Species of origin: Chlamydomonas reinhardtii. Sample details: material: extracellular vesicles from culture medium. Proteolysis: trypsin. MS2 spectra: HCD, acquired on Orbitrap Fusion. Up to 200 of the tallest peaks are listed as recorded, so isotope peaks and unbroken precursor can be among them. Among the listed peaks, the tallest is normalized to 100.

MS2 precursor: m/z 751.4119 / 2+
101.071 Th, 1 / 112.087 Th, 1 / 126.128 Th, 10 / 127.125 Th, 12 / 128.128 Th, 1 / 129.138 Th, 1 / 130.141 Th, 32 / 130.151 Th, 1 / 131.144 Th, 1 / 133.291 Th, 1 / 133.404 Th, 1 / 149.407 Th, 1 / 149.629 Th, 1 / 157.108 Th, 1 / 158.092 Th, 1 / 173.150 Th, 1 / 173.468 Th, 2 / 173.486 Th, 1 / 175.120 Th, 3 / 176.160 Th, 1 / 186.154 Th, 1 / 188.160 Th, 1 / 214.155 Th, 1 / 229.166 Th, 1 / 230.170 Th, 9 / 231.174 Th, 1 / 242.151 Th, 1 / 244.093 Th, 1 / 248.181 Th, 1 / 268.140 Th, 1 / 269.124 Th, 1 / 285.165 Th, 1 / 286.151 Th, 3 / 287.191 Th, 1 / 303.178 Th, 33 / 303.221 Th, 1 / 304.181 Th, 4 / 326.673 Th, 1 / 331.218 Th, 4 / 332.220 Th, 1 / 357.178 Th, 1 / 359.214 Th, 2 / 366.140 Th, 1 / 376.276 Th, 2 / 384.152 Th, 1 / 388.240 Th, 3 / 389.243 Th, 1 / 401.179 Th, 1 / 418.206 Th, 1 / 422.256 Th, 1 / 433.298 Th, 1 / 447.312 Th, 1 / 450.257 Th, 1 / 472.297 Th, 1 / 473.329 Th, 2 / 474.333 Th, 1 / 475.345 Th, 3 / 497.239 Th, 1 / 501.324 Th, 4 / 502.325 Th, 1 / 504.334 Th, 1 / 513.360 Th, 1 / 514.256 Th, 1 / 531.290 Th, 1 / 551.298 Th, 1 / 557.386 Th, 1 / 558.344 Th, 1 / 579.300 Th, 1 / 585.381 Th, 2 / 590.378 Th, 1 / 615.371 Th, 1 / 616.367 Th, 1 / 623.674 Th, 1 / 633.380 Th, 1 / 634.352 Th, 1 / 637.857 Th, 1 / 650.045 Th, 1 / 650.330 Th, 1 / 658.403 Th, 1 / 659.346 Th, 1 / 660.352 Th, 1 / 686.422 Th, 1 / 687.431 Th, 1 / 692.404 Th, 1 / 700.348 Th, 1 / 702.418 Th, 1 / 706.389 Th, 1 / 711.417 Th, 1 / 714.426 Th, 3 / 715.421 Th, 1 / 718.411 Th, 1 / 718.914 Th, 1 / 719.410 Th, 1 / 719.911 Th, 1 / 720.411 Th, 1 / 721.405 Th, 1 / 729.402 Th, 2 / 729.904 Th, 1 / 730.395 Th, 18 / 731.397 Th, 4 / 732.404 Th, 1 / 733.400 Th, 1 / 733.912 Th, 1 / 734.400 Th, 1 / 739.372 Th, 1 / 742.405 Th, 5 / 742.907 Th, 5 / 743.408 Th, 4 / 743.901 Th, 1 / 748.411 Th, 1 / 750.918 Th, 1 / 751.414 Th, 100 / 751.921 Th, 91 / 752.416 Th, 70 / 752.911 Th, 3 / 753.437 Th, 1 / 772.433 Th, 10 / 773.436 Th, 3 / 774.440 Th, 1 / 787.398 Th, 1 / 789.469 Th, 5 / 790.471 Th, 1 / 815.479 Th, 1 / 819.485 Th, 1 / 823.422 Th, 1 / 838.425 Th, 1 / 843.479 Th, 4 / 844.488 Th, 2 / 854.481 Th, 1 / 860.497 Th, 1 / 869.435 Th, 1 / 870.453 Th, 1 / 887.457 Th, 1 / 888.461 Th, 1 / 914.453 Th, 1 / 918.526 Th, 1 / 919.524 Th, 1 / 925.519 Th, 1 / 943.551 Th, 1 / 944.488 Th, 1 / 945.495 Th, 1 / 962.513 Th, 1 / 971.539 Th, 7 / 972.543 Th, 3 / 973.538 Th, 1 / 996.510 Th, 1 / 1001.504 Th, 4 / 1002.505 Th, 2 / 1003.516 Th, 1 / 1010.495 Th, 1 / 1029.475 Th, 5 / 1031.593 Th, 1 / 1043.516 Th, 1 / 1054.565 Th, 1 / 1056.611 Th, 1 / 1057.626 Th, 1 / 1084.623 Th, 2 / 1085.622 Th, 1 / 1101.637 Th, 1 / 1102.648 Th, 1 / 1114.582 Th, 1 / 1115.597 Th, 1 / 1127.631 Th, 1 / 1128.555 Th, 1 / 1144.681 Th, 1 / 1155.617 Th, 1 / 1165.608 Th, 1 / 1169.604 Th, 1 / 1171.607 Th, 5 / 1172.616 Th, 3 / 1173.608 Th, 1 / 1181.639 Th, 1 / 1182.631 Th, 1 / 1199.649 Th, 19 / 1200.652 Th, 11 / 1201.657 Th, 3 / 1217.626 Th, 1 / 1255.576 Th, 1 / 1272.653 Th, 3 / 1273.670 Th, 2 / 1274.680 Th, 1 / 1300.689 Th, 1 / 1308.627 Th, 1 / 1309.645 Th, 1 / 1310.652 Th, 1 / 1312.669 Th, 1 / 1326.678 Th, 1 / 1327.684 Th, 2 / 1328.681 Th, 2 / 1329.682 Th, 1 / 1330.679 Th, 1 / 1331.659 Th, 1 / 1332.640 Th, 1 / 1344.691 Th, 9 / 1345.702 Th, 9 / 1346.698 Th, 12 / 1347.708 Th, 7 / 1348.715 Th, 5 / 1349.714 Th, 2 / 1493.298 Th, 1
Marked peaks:
101.071 immonium Q
112.087 immonium R-17
126.128 tag reporter
127.125 tag reporter
128.128 tag reporter
129.138 tag reporter
130.141 tag reporter
131.144 tag reporter
157.108 y1-18
158.092 y1-17
175.120 y1
214.155 int LQ-28
230.170 cleaved tag
231.174 cleaved tag 13C
242.151 int LQ
244.093 int DQ
286.151 y2-17
303.178 y2
303.221 a1
304.181 y2 13C
331.218 b1
332.220 b1 13C
357.178 int DLQ
388.240 b2
389.243 b2 13C
401.179 y3-17
418.206 y3
473.329 a3
474.333 a3 13C
501.324 b3
502.325 b3 13C
531.290 y4
558.344 b4
615.371 b5
659.346 y5
660.352 y5 13C
730.395 b6
731.397 b6 13C
732.404 b6 13C2
742.405 p-18(2+)
742.907 p-17(2+)
743.408 p-17(2+) 13C
751.414 p(2+)
751.921 p(2+) 13C
752.416 p(2+) 13C2
752.911 p(2+) 13C3
772.433 y6
773.436 y6 13C
774.440 y6 13C2
815.479 a7
843.479 b7
844.488 b7 13C
887.457 y7
888.461 y7 13C
944.488 y8
945.495 y8 13C
971.539 b8
972.543 b8 13C
973.538 b8 13C2
1001.504 y9
1002.505 y9 13C
1003.516 y9 13C2
1084.623 b9
1085.622 b9 13C
1114.582 y10
1171.607 y11
1172.616 y11 13C
1181.639 b10-18
1182.631 b10-17
1199.649 b10
1200.652 b10 13C
1201.657 b10 13C2
Sequences that fit: {"(+229.16)-TGLGGDLQLDQR": "99%"}
Monoisotopic mass: 1500.8099 Da
Share of listed intensity explained: 79%
Bonds covered: 11 of 11
Source protein: Uncharacterized protein (CHLRE_17g744147v5, A0A2K3CS00)
Position in protein: 1925-1936
Protein's organism: Chlamydomonas reinhardtii
Measured neutral mass: 1500.809 Da